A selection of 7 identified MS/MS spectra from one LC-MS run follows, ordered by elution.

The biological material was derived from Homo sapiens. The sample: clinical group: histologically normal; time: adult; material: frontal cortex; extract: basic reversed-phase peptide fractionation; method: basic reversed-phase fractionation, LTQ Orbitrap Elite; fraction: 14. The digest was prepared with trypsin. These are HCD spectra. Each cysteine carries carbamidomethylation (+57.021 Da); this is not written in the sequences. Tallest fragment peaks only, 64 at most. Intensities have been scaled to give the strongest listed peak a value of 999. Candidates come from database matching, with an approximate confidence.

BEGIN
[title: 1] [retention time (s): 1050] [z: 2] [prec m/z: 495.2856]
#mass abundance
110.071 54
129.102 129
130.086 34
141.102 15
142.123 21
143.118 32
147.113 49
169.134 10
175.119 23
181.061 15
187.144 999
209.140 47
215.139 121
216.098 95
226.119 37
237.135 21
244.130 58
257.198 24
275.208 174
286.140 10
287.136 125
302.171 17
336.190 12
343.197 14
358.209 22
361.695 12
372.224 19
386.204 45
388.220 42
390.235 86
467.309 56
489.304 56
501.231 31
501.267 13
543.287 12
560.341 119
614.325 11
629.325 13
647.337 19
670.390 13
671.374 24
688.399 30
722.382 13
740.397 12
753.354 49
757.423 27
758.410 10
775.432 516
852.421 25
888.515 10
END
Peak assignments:
- 129.10: y1-H2O
- 130.09: y1-NH3
- 147.11: y1
- 187.14: a2
- 215.14: b2
- 216.10: int(SQ)
- 244.13: int(N[Deamidated]K)
- 257.20: y2-H2O
- 275.21: y2
- 286.14: int(AVN[Deamidated])
- 287.14: int(SQA)
- 302.17: b3
- 336.19: y6-NH3^2
- 343.20: int(VN[Deamidated]K)
- 372.22: y3-H2O
- 386.20: int(SQAV)
- 388.22: y7^2
- 390.24: y3
- 489.30: y4
- 501.27: b5
- 560.34: y5
- 671.37: y6-NH3
- 688.40: y6
- 757.42: y7-H2O
- 758.41: y7-NH3
- 775.43: y7
- 888.52: y8
Interpretation: TISQAVN[Deamidated]KK (prob. 0.99)

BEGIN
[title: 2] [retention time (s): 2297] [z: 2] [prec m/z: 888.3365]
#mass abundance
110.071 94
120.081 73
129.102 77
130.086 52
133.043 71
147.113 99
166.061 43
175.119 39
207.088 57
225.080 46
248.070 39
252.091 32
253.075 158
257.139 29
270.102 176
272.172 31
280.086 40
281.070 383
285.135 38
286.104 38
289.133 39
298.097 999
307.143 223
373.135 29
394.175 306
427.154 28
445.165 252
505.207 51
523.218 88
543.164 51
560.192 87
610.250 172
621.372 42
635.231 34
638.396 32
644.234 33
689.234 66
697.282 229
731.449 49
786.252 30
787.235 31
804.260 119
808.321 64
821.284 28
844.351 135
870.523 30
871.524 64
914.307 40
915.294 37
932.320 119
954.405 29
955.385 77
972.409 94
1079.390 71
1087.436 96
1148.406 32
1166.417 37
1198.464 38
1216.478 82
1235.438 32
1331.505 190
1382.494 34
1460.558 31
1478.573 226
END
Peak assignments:
- 110.07: H immonium
- 120.08: F immonium
- 129.10: y1-H2O
- 130.09: y1-NH3
- 133.04: a1
- 147.11: y1
- 248.07: int(SC)
- 257.14: int(HF-CO)
- 270.10: a2
- 280.09: b2-H2O
- 285.14: int(HF)
- 289.13: y2-H2O
- 298.10: b2
- 307.14: y2
- 373.14: int(EDQ)
- 394.18: y3
- 427.15: b3-H2O
- 445.17: b3
- 505.21: y4-H2O
- 523.22: y4
- 560.19: b4
- 610.25: y5
- 689.23: b5
- 697.28: y6
- 786.25: b6-H2O
- 804.26: b6
- 808.32: y13^2
- 844.35: y7
- 914.31: b7-H2O
- 915.29: b7-NH3
- 932.32: b7
- 954.41: y8-H2O
- 955.39: y8-NH3
- 972.41: y8
- 1079.39: b8
- 1087.44: y9
- 1148.41: b9-H2O
- 1166.42: b9
- 1198.46: y10-H2O
- 1216.48: y10
- 1235.44: b10-H2O
- 1331.51: y11
- 1382.49: b11
- 1460.56: y12-H2O
- 1478.57: y12
Interpretation: CHFDEDQFSSESCK (prob. 0.99)

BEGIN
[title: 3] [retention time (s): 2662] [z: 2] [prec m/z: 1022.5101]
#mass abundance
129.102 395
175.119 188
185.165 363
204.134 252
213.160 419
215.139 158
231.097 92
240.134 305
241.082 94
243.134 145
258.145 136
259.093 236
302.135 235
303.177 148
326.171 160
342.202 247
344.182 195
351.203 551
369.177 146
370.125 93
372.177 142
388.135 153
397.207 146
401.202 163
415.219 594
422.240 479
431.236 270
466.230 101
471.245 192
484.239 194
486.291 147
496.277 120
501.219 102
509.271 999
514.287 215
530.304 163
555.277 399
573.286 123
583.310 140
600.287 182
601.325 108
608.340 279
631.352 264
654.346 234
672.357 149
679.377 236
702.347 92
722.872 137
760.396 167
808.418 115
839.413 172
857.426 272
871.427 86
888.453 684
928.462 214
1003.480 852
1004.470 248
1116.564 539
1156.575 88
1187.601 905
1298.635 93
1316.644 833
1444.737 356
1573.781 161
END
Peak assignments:
- 175.12: y1
- 185.17: a2
- 213.16: b2
- 215.14: int(LE-CO)
- 231.10: int(ET)
- 240.13: int(EK-H2O)
- 241.08: int(EE-H2O)
- 243.13: int(LE)
- 258.15: int(EK)
- 259.09: int(EE)
- 303.18: y2
- 342.20: b3
- 370.13: int(EEE-H2O)
- 372.18: int(LEE)
- 388.14: int(EEE)
- 431.24: y3
- 471.25: b4
- 501.22: int(LEEE)
- 530.30: y4
- 600.29: b5
- 631.35: y5
- 722.87: y12^2
- 760.40: y6
- 839.41: b7-H2O
- 857.43: b7
- 871.43: b15^2
- 888.45: y7
- 928.46: b8
- 1003.48: y8
- 1116.56: y9
- 1156.58: b10
- 1187.60: y10
- 1298.64: y11-H2O
- 1316.64: y11
- 1444.74: y12
- 1573.78: y13
Interpretation: VLEEEKEAIN[Deamidated]QETVQQR (prob. 0.99)

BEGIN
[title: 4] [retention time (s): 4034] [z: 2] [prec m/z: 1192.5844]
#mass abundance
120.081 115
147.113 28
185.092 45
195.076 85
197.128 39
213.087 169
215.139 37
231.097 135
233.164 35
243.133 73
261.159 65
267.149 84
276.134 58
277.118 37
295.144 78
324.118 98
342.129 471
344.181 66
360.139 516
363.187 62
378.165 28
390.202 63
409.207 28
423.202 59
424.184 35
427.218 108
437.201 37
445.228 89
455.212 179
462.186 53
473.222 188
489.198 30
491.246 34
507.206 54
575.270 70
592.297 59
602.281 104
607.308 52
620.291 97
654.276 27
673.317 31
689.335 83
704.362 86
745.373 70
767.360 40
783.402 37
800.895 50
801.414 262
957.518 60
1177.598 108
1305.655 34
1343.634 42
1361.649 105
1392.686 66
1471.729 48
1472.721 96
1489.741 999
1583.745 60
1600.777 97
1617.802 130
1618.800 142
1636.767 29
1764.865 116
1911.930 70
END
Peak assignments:
- 120.08: F immonium
- 147.11: y1
- 185.09: int(PS)
- 213.09: b2-H2O
- 215.14: int(EI-CO)
- 231.10: b2
- 233.16: int(IF-CO)
- 243.13: int(EI)
- 261.16: int(IF)
- 267.15: int(FF-CO)
- 276.13: int(FQ)
- 295.14: int(FF)
- 342.13: b3-H2O
- 344.18: int(TEI)
- 360.14: b3
- 363.19: y3
- 390.20: int(EIF)
- 423.20: int(FFQ)
- 445.23: a4
- 455.21: b4-H2O
- 473.22: b4
- 491.25: int(TEIF)
- 592.30: a5
- 602.28: b5-H2O
- 607.31: y5
- 620.29: b5
- 689.34: int(PSQGYR)
- 704.36: y6
- 745.37: y13^2
- 767.36: b6
- 783.40: y7-H2O
- 800.90: y14-NH3^2
- 801.41: y7
- 957.52: y8
- 1177.60: y10
- 1305.66: y11
- 1392.69: y12
- 1471.73: y13-H2O
- 1472.72: y13-NH3
- 1489.74: y13
- 1583.75: b13
- 1600.78: y14-NH3
- 1617.80: y14
- 1618.80: y14 13C
- 1764.87: y15
- 1911.93: y16
Interpretation: ETEIFFQPSQGYRPPPFSEK (prob. 0.99)

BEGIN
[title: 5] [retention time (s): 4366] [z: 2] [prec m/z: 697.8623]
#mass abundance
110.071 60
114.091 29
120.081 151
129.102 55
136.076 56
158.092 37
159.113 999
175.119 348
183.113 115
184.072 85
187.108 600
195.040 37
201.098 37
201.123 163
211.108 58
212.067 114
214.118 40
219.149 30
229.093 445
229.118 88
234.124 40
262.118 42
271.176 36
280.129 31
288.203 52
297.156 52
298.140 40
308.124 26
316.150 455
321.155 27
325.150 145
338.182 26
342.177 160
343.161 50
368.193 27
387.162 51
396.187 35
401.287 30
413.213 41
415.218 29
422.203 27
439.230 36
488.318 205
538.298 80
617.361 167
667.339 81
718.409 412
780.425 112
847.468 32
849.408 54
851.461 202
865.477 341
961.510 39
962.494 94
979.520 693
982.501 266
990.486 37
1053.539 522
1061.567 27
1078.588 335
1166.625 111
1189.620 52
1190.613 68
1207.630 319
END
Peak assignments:
- 120.08: F immonium
- 158.09: y1-NH3
- 159.11: a2
- 175.12: y1
- 183.11: int(SL-H2O)
- 187.11: b2
- 201.12: int(SL)
- 211.11: int(VE-H2O)
- 214.12: int(VN)
- 229.12: int(VE)
- 234.12: int(NF-CO)
- 262.12: int(NF)
- 271.18: y2-NH3
- 288.20: y2
- 298.14: b3-H2O
- 316.15: b3
- 325.15: int(EVN-H2O)
- 343.16: int(EVN)
- 401.29: y3
- 415.22: b4
- 488.32: y4
- 617.36: y5
- 718.41: y6
- 847.47: y7-H2O
- 865.48: y7
- 961.51: y8-H2O
- 962.49: y8-NH3
- 979.52: y8
- 1061.57: y9-NH3
- 1078.59: y9
- 1189.62: y10-H2O
- 1190.61: y10-NH3
- 1207.63: y10
Interpretation: SVEVNFTESLLR at M+1 (prob. 0.90)

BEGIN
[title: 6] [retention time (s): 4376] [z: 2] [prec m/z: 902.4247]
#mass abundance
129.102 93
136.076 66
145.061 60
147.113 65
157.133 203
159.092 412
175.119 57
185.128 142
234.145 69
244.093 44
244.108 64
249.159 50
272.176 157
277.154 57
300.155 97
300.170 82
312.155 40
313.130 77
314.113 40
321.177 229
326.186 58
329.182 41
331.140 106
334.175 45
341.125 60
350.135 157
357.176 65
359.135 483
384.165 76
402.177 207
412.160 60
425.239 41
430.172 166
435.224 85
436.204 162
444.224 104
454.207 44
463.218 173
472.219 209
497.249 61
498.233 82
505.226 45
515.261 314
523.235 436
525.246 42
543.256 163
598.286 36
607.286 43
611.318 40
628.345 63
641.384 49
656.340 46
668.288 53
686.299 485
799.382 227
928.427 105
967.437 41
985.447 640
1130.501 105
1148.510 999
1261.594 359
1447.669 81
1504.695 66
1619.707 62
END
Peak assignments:
- 129.10: y1-H2O
- 136.08: Y immonium
- 147.11: y1
- 157.13: a2
- 159.09: W immonium
- 185.13: b2
- 234.15: y2
- 244.09: int(AN[Deamidated]G)
- 244.11: int(GW)
- 249.16: int(IY-CO)
- 272.18: int(WI-CO)
- 277.15: int(IY)
- 300.16: b3
- 300.17: int(WI)
- 321.18: y3
- 329.18: a4
- 334.18: int(IYG)
- 350.14: int(YGE)
- 357.18: b4
- 359.14: int(N[Deamidated]GW)
- 430.17: int(AN[Deamidated]GW)
- 436.20: y4
- 463.22: int(IYGE)
- 472.22: int(N[Deamidated]GWI)
- 505.23: y5-H2O
- 515.26: a5
- 523.24: y5
- 525.25: b5-H2O
- 543.26: b5
- 628.35: a6
- 656.34: b6
- 668.29: y6-H2O
- 686.30: y6
- 799.38: y7
- 928.43: y8
- 967.44: y9-H2O
- 985.45: y9
- 1130.50: y10-H2O
- 1148.51: y10
- 1261.59: y11
- 1447.67: y12
- 1504.70: y13
Interpretation: LAN[Deamidated]GWIYGEIYSDSSK (prob. 0.99)

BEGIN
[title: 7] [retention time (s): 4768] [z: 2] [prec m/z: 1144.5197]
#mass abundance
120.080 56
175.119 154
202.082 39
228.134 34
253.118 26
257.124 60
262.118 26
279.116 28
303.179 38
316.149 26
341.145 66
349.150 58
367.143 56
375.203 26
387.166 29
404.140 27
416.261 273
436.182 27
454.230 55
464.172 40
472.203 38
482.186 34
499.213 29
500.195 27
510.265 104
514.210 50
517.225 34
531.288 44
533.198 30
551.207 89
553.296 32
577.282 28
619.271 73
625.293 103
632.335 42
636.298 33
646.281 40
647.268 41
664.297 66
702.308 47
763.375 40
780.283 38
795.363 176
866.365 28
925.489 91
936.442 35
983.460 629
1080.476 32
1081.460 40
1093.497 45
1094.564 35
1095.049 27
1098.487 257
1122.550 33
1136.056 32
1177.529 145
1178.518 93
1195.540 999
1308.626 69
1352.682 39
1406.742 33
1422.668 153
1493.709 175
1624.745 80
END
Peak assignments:
- 120.08: F immonium
- 175.12: y1
- 202.08: int(SN)
- 228.13: int(NL)
- 262.12: int(NF)
- 279.12: int(FM)
- 303.18: y2
- 316.15: b3
- 349.15: int(SNF)
- 404.14: int(SDSN)
- 416.26: y3
- 499.21: b5-H2O
- 500.20: b5-NH3
- 517.23: b5
- 531.29: y4
- 632.34: y5
- 636.30: a6
- 646.28: b6-H2O
- 647.27: b6-NH3
- 664.30: b6
- 763.38: y6
- 866.37: b8
- 983.46: y8
- 1080.48: y9-H2O
- 1081.46: y9-NH3
- 1093.50: b10
- 1098.49: y9
- 1177.53: y10-H2O
- 1178.52: y10-NH3
- 1195.54: y10
- 1308.63: y11
- 1422.67: y12
- 1493.71: y13
- 1624.75: y14
Interpretation: LSDSNFMANLPN[Deamidated]GYMTDLQR (prob. 0.99)